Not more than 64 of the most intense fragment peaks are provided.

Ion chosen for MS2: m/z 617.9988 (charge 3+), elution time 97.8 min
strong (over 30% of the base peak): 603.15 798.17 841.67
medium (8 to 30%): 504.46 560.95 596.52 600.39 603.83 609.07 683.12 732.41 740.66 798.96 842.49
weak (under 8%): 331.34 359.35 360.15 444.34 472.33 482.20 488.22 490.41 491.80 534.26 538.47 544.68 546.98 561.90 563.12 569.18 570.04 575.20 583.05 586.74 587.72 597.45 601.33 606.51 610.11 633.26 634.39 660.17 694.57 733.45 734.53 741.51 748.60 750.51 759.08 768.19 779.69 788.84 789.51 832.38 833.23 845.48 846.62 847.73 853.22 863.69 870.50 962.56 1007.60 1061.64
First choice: [+57.0215]-ISDDIIRHIVVKEEE, probability 0.85
Modifications: carbamidomethylation on the N-terminus
Chemical formula: C80H134N22O28
Calculated mass: 1850.9738 Da
Share of listed intensity explained: 50%
Observed mass: 1850.975 Da
Matched peaks: 488.22: b4, 491.80: y8++, 504.46: b8++, 534.26: y4, 560.95: b9++ or y9-H2O++, 633.26: y5, 634.39: y5 isotope, 683.12: y11++, 732.41: y6, 733.45: y6 isotope, 740.66: y12++, 798.17: y13++, 841.67: y14++, 845.48: y7, 870.50: b7, 1007.60: b8

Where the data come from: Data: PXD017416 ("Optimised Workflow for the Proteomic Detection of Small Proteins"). The sample analysed here came from Bacillus subtilis subsp. subtilis str. 168. Proteolysis: trypsin. The data were collected using CID fragmentation. Fragments were measured at unit resolution, so match them within 0.5 m/z.